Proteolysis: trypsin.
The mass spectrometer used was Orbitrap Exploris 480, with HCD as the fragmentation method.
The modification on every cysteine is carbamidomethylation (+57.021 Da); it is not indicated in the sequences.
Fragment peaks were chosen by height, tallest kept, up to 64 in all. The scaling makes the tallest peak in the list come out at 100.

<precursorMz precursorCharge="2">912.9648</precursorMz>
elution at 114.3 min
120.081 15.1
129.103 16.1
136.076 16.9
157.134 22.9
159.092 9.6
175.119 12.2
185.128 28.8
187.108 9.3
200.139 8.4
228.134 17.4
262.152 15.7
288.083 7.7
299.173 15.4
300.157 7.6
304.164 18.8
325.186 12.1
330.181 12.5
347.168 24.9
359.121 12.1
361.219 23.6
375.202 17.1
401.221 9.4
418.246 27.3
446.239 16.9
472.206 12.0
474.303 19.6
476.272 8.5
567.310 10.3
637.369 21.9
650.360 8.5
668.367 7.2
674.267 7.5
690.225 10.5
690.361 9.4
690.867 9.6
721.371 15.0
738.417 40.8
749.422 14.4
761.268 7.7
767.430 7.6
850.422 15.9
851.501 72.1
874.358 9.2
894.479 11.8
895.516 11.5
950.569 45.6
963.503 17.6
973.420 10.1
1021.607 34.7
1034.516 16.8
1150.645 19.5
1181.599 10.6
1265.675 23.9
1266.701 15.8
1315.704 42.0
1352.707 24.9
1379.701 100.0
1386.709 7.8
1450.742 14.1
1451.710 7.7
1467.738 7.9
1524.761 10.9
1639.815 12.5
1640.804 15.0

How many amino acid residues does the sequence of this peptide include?
The peptide has 18 residues.

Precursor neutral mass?
1823.915 Da, i.e. (m/z − 1.00728) × 2.

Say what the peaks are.
m/z 175.119: y1 +R
m/z 721.371: y7
m/z 850.422: y8 +E
m/z 963.503: y9 +I
m/z 1034.516: y10 +A
m/z 1181.599: y11 +F
m/z 1379.701: y13 +PT
m/z 690.361: y13++
m/z 1450.742: y14 +A
m/z 304.164: b3 +FGV
m/z 375.202: b4 +A
m/z 446.239: b5 +A
m/z 1315.704: y13-CH4SO
m/z 418.246: a5
m/z 228.134: int. GVA
m/z 299.173: int. GVAA
m/z 120.081: imm. F
m/z 690.867: y13++ isotope

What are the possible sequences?
FGVAAPTFAIEGM[+15.9949]TLAGR, 0.98
Apparently also in the isolation window: IADGDSDEAVLTYIVSR (2+, m/z 912.45): b2 185.128, y2 262.152, b3 300.157, y3 361.219, b5 472.206, y4 474.303, y5 637.369, b7 674.267, y6 738.417, y7 851.501, y8 950.569, y9 1021.607, y10 1150.645, y11 1265.675, y12 1352.707, y13 1467.738, y14 1524.761